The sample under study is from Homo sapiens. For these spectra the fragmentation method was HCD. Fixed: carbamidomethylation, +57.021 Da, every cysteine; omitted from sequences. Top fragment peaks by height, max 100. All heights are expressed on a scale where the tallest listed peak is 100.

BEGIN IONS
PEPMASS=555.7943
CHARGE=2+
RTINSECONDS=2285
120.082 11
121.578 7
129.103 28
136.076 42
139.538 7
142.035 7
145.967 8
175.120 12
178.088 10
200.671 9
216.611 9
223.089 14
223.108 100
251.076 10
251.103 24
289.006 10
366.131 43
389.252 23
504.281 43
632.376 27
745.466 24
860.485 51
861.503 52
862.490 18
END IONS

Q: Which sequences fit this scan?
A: SYDLKDTLR
P(correct): 99%

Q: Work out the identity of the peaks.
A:
| m/z | ion |
|---|---|
| 136.08 | Imm-Y |
| 175.12 | y1 |
| 223.11 | a2 |
| 251.10 | b2 |
| 366.13 | b3 |
| 389.25 | y3 |
| 504.28 | y4 |
| 632.38 | y5 |
| 745.47 | y6 |
| 860.49 | y7 |

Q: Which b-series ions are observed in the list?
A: b2 and b3.

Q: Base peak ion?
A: m/z 223.108 is assigned as a2, that is, the first 2 residues (SY), charge 1+, minus CO.

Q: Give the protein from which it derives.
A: Serpin B3 (SERPINB3, P29508), residues 292 to 300; the same sequence is also encoded elsewhere (other genes: 1).